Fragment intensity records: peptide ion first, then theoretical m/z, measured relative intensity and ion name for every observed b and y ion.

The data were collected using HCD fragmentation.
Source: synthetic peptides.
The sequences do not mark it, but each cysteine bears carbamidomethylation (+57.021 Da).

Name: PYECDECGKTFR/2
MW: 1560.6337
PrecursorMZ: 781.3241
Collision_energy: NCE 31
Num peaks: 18
175.119 25 y1
261.123 67 b2
322.187 9 y2
390.166 52 b3
423.235 27 y3
550.197 7 b4
551.330 7 y4
586.745 31 y9++
608.352 25 y5
651.266 34 y10++
665.224 21 b5
732.798 83 y11++
768.382 39 y6
897.425 49 y7
1012.452 53 y8
1172.482 92 y9
1301.525 100 y10
1464.588 20 y11

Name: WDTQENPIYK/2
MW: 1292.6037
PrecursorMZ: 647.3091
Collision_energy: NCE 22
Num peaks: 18
147.113 27 y1
302.114 73 b2
310.176 40 y2
403.161 22 b3
423.260 2 y3
496.756 38 y8++
520.313 51 y4
531.220 13 b4
554.269 1 y9++
634.356 46 y5
660.262 17 b5
763.398 51 y6
774.305 14 b6
891.457 35 y7
984.442 13 b8
992.505 100 y8
1107.532 37 y9
1147.505 12 b9

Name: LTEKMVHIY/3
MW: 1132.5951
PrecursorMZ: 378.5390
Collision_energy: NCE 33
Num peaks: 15
182.081 92 y1
215.139 13 b2
295.165 59 y2
395.718 17 y6++
420.226 11 b7++
432.224 100 y3
460.239 7 y7++
510.763 13 y8++
531.293 29 y4
603.317 9 b5
662.333 40 y5
702.385 5 b6
790.428 42 y6
839.444 11 b7
919.471 6 y7

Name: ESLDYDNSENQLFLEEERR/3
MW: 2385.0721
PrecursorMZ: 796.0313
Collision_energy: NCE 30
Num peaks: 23
166.114 4 y2++
175.119 12 y1
217.082 18 b2
295.156 2 y4++
331.220 9 y2
359.678 2 y5++
416.220 5 y6++
445.193 7 b4
460.263 4 y3
489.754 8 y7++
546.296 3 y8++
589.305 6 y4
610.325 3 y9++
667.347 19 y10++
731.868 16 y11++
775.384 40 y12++
832.405 86 y13++
889.919 100 y14++
971.451 86 y15++
978.500 3 y7
1028.964 87 y16++
1085.506 19 y17++
1129.022 3 y18++

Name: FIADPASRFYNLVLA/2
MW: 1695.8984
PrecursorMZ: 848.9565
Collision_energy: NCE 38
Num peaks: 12
203.139 37 y2
261.160 100 b2
332.197 15 b3
447.224 23 b4
641.814 5 b11++
858.447 8 b8
1005.515 11 b9
1250.689 81 y11
1282.621 41 b11
1395.706 12 b12
1436.753 10 y13
1494.774 6 b13

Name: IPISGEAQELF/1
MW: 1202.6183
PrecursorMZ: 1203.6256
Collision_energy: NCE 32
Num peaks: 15
166.086 11 y1
211.144 100 b2
279.170 6 y2
324.228 28 b3
411.260 34 b4
468.282 15 b5
536.271 5 y4
597.324 82 b6
607.309 2 y5
668.361 60 b7
793.373 2 y7
796.420 48 b8
925.463 89 b9
1038.547 15 b10
1090.542 13 y10

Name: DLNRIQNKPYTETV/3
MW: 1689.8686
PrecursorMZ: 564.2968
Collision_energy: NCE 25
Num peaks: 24
118.086 58 y1
219.134 62 y2
229.118 13 b2
250.135 2 b4++
306.677 1 b5++
343.161 1 b3
348.177 1 y3
370.706 3 b6++
449.224 1 y4
491.775 2 b8++
499.262 13 b4
540.301 2 b9++
612.346 24 b5
621.833 9 b10++
672.357 13 b11++
709.340 4 y6
731.886 37 y12++
736.878 100 b12++
740.405 23 b6
787.402 76 b13++
837.435 2 y7
854.448 20 b7
951.478 4 y8
982.543 7 b8

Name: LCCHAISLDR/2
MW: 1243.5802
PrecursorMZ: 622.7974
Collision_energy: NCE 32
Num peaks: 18
175.119 51 y1
274.122 37 b2
290.146 4 y2
403.230 5 y3
406.225 32 y7++
434.153 9 b3
486.240 44 y8++
490.262 50 y4
566.255 73 y9++
571.212 12 b4
603.346 58 y5
642.249 32 b5
674.383 100 y6
755.333 14 b6
811.442 64 y7
971.473 75 y8
1070.476 5 b9
1131.503 4 y9

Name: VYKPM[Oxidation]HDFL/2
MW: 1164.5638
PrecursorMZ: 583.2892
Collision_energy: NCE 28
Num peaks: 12
263.139 25 b2
279.170 19 y2
444.208 43 b7++
452.223 34 y7++
517.742 31 b8++
531.256 13 y4
533.755 30 y8++
678.292 12 y5
775.344 100 y6
887.408 20 b7
903.439 63 y7
1066.503 13 y8

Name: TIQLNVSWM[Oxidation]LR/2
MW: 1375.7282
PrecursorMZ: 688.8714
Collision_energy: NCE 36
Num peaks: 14
175.119 38 y1
215.139 62 b2
288.203 17 y2
343.198 73 b3
435.238 14 y3
456.282 7 b4
461.234 2 y7++
621.318 29 y4
669.393 3 b6
708.350 100 y5
807.418 29 y6
921.461 72 y7
1034.545 38 y8
1162.604 28 y9